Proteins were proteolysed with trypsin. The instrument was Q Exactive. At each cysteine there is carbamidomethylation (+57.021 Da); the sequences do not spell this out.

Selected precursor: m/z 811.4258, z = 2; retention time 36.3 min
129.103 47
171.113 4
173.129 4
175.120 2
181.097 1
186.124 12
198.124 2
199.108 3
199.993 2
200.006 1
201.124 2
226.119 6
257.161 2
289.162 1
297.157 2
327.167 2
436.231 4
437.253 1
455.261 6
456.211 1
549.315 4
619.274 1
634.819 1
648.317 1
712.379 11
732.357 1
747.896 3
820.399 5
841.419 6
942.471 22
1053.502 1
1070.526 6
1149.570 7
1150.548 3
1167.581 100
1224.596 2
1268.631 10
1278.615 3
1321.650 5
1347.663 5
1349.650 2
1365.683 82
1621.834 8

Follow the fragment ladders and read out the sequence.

A precursor at m/z 811.4258 with charge 2+ means a neutral mass of 1620.837 Da.

Starting from water plus a proton (19.018), the y series reads from the C-terminus:
y1 175.120: +156.102 = R
y2 289.162: +114.042 = N
y3 436.231: +147.069 = F
y4 549.315: +113.084 = L/I
y5 712.379: +163.064 = Y
y6 841.419: +129.040 = E
y7 942.471: +101.052 = T
y8 1070.526: +128.055 = Q
y9 1167.581: +97.055 = P
y10 1268.631: +101.050 = T
y11 1365.683: +97.052 = P
MH+ exceeds the last y ion by 256.16, corresponding to a gap that could be K + Q

b series, reading in from the N-terminus, initial value a proton (1.007):
b ion 257.161: +256.154 = a gap that could be K + Q
b ion 455.261: +198.100 = a gap that could be P + T

Combined: (256.154 Da)PTPQTEYLFNR. These steps give only the mass of each gap. I and L are not distinguished.

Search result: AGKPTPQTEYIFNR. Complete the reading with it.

256.154 = AGK (calculated 256.154)
Calculated mass 1620.826 Da; observed 1620.837 Da.

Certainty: 99%
Ions assigned:
- 175.12: y1
- 289.16: y2
- 436.23: y3
- 549.32: y4
- 712.38: y5
- 841.42: y6
- 942.47: y7
- 1070.53: y8
- 1167.58: y9
- 1268.63: y10
- 634.82: y10(2+)
- 1365.68: y11
- 257.16: b3
- 455.26: b5
- 1053.50: y8-NH3
- 1149.57: y9-H2O
- 1150.55: y9-NH3
- 1347.66: y11-H2O
- 437.25: b5-H2O
- 1621.83: prec
- 171.11: int PT-CO
- 181.10: int PT-H2O
- 186.12: int GK
- 198.12: int PQ-CO
- 199.11: int PT
- 226.12: int PQ
- 327.17: int TPQ
- 456.21: int PQTE
- 619.27: int PQTEY
- 732.36: int PQTEYI